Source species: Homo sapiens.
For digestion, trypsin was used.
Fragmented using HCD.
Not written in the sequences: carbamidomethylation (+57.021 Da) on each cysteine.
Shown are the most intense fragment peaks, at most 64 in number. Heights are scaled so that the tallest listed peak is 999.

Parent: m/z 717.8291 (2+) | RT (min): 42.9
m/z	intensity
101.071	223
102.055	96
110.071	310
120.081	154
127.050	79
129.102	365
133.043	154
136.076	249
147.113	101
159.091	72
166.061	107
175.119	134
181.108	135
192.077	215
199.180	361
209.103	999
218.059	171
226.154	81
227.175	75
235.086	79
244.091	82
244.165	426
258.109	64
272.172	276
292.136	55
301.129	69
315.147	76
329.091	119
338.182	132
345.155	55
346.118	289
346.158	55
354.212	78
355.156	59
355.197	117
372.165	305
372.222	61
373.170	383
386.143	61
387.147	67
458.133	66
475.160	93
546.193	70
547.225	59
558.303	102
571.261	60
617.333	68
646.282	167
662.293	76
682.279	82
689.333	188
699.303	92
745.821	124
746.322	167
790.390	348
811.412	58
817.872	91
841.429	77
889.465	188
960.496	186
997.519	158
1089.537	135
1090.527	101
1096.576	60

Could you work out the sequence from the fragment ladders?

The precursor, m/z 717.8291 with charge state 2+, has neutral mass 1433.644 Da.

y ladder from the C-terminus, baseline water + proton = 19.018:
y1 147.113: +128.095 = K
y2 244.165: +97.052 = P
y3 372.222: +128.057 = Q
y4 558.303: +186.081 = W
y6 790.390: +232.087 = a gap that could be M + T
y7 889.465: +99.075 = V
y8 960.496: +71.031 = A
y9 1089.537: +129.041 = E
Difference between MH+ and the last y ion: 345.11 = a stretch that the mass alone does not identify

With a proton (1.007) as the starting point, the b ladder from the N-terminus reads:
b2 218.059: +217.052 = a gap that could be C(+57.02) + G
b3 346.118: +128.059 = Q
b4 475.160: +129.042 = E
b5 546.193: +71.033 = A

The steps fix [217.052]QEAV[232.087]WQPK, where a mass stands for residues that they leave open.

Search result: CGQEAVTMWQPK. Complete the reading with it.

217.052: C(+57.02)G, 217.052 by calculation
232.087: TM, 232.088 by calculation
The peptide's calculated mass is 1433.643 Da.

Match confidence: 99%
Fragment ions:
Q immonium 101.07
E immonium 102.06
y1-H2O+ 129.10
a1+ 133.04
y1+ 147.11
W immonium 159.09
b2+ 218.06
y2-H2O+ 226.15
y2+ 244.17
b3-NH3+ 329.09
b3+ 346.12
y3-H2O+ 354.21
y3-NH3+ 355.20
y3+ 372.22
b4-NH3+ 458.13
b4+ 475.16
b5+ 546.19
y4+ 558.30
y6+ 790.39
y7+ 889.47
y8+ 960.50
y9+ 1089.54